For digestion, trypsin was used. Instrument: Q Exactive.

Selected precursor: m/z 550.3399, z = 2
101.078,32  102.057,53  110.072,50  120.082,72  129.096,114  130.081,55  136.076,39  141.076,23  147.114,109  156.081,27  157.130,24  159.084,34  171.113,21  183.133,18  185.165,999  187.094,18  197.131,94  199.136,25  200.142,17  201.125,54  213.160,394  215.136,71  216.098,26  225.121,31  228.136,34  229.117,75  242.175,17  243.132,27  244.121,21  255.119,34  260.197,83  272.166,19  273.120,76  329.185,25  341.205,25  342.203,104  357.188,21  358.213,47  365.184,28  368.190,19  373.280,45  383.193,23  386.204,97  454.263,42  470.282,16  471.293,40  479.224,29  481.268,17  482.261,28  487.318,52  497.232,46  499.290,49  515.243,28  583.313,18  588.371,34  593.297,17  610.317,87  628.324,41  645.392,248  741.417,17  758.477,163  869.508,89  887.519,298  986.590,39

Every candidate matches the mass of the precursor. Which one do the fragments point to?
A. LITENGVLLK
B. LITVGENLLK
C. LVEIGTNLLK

It's C: LVEIGTNLLK. The matched b and y ions number 5 for A, 5 for B and 11 for C.

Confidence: 0.99
What each peak is: [(147.114, "y1"), (171.113, "int(IG)"), (185.165, "a2"), (201.125, "int(VE-28)"), (213.160, "b2"), (216.098, "int(TN)"), (225.121, "int(EI-18)"), (228.136, "int(NL)"), (229.117, "int(VE)"), (243.132, "int(EI)"), (260.197, "y2"), (273.120, "int(GTN)"), (329.185, "int(TNL)"), (342.203, "b3"), (373.280, "y3"), (386.204, "int(IGTN)"), (487.318, "y4"), (588.371, "y5"), (645.392, "y6"), (758.477, "y7"), (869.508, "y8-18"), (887.519, "y8"), (986.590, "y9")]